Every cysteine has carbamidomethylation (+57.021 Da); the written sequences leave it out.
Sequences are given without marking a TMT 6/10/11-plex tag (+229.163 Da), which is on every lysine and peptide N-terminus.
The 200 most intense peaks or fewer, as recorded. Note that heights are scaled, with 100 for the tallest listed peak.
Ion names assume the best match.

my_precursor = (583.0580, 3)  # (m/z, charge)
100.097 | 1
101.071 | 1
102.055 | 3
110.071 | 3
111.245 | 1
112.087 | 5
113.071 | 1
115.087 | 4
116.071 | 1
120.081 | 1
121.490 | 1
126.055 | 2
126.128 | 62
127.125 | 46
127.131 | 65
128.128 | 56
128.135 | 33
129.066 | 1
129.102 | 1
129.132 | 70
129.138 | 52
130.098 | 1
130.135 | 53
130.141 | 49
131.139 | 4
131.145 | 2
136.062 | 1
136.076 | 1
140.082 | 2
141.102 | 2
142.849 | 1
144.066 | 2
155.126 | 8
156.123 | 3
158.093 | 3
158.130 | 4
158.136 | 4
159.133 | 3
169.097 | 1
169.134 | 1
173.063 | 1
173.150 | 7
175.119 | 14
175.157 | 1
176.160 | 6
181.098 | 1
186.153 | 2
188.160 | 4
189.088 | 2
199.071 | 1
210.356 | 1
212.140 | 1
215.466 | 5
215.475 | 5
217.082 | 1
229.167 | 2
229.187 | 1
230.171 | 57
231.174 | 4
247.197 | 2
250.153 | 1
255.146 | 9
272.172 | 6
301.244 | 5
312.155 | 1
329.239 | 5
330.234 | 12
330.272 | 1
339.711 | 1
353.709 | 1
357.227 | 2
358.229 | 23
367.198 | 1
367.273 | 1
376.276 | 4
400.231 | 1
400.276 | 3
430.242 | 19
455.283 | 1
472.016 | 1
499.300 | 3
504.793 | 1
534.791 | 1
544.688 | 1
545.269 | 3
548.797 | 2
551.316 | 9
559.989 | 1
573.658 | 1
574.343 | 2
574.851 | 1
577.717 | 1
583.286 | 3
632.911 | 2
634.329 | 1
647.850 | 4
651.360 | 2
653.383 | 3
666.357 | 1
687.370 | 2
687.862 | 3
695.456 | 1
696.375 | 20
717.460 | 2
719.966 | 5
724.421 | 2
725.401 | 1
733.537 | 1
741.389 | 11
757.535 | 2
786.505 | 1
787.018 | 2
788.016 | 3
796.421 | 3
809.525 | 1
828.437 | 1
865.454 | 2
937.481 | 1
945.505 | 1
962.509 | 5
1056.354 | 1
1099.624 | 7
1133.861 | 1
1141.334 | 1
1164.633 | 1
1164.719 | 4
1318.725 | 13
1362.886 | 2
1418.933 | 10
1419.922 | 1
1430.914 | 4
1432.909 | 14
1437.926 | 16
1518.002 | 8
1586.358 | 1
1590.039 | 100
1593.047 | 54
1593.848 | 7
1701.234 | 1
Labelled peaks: 376.276 is y1 +K; 733.537 is y2 +K; 367.273 is y2 2+; 1418.933 is y6; 329.239 is b1 +V; 400.276 is b2 +A; 757.535 is b3 +K; 301.244 is a1; 101.071 is imm Q; 102.055 is imm E; 230.171 is whole tag; 126.128 is reporter; 127.125 is reporter; 127.131 is reporter; 128.128 is reporter; 128.135 is reporter; 129.132 is reporter; 129.138 is reporter; 130.135 is reporter; 130.141 is reporter; 131.139 is reporter; 131.145 is reporter; 231.174 is whole tag 13C
Suggested sequence: VAKQEKK (0.90)
Formula: C68[13C]16H147N15[15N]4O19
Theoretical neutral mass: 1746.1539 Da
Error: -1.0 ppm
Bond coverage: 5 of 6
Source protein: Ubiquitin-like FUBI-ribosomal protein eS30 fusion protein (FAU, P62861)
Position in protein: 93-99
Measured neutral mass: 1746.152 Da

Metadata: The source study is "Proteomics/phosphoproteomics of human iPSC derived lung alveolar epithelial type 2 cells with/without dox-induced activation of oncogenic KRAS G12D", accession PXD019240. Derived from Homo sapiens. Sample conditions: strain: iPSC line with NKX2-1 GFP and SFTPC tdTomato reporters; material: iPSC-derived alveolar epithelial type 2 cells; genotype: doxycycline-inducible KRAS G12D in AAVS1; extract: whole proteome; tmt mix: doxycycline vs vehicle. Digestion enzyme: trypsin. MS instrument: Q Exactive HF-X. Fragment peaks have been charge-reduced to 1+ wherever their charge could be determined.